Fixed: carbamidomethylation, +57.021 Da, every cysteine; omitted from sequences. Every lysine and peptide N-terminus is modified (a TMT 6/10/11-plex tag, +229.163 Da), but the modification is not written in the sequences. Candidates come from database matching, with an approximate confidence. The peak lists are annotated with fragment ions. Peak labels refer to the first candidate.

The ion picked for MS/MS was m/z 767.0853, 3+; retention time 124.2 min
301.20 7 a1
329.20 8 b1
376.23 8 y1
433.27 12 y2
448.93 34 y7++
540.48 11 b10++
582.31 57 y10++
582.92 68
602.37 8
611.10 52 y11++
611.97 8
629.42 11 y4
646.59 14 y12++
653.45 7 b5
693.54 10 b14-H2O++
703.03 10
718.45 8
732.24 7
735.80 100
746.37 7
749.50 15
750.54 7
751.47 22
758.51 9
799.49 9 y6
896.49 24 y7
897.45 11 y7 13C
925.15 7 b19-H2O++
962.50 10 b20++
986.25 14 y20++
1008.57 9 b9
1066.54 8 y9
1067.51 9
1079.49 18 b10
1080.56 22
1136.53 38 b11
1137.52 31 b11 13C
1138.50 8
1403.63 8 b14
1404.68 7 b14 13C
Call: VGPP[Oxidation]GPSGNAGPP[Oxidation]GPP[Oxidation]GPVGK, probability 65%

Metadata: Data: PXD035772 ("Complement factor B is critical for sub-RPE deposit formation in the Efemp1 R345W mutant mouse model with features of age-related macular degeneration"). Sampled organism(s): Mus musculus. The peptides come from proteins digested with trypsin. MS/MS on Orbitrap Fusion Lumos, fragmentation by CID. Low-resolution MS/MS; allow 0.5 m/z on fragment masses.